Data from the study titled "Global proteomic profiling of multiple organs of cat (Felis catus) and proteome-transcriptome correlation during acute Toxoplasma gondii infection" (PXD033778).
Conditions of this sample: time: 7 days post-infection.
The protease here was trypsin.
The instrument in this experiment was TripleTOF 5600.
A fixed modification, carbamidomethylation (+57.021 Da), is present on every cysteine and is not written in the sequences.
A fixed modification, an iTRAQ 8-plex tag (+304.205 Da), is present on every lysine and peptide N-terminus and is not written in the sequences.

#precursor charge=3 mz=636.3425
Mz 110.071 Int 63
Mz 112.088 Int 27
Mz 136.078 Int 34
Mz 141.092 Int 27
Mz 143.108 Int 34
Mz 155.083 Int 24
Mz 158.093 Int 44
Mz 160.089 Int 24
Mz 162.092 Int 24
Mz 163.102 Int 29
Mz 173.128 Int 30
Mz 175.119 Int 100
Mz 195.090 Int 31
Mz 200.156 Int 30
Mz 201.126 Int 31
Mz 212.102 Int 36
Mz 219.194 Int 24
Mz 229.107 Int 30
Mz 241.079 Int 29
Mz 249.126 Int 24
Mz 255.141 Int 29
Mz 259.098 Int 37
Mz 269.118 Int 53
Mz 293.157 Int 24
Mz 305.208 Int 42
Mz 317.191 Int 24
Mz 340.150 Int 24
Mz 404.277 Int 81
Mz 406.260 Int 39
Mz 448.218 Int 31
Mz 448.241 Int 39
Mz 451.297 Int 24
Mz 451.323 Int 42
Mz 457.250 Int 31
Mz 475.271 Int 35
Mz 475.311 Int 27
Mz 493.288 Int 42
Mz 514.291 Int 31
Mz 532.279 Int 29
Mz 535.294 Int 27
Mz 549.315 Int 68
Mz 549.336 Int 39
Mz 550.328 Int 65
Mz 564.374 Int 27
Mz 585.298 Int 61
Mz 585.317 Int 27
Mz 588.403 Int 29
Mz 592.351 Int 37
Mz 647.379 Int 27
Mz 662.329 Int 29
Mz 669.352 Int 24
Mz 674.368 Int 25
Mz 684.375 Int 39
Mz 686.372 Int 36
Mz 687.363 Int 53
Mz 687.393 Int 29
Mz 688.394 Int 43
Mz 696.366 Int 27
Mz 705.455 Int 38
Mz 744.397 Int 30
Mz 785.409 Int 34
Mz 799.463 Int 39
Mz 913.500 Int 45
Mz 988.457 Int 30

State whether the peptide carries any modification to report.
No, none.

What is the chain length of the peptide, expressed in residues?
Number of residues: 14.

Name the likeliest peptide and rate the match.
TSVLTLDETEELPR
Reliability: very strong

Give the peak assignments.
175.119 y1, 514.291 y4, 744.397 y6, 988.457 y8, 406.260 b1, 493.288 b2, 592.351 b3, 705.455 b4, 158.093 y1-NH3, 255.141 y2-NH3, 564.374 a3, 112.088 immonium R-NH3

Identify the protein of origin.
Nuclear pore complex protein (NUP107, A0ABI7WW22), residues 467 to 480.

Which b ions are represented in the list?
b1, b2, b3 and b4.

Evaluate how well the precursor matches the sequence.
Error in ppm: -7.6 (calculated m/z 636.3473).

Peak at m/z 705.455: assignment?
The m/z 705.455 peak is b4, meaning the first 4 residues (TSVL), charge 1+.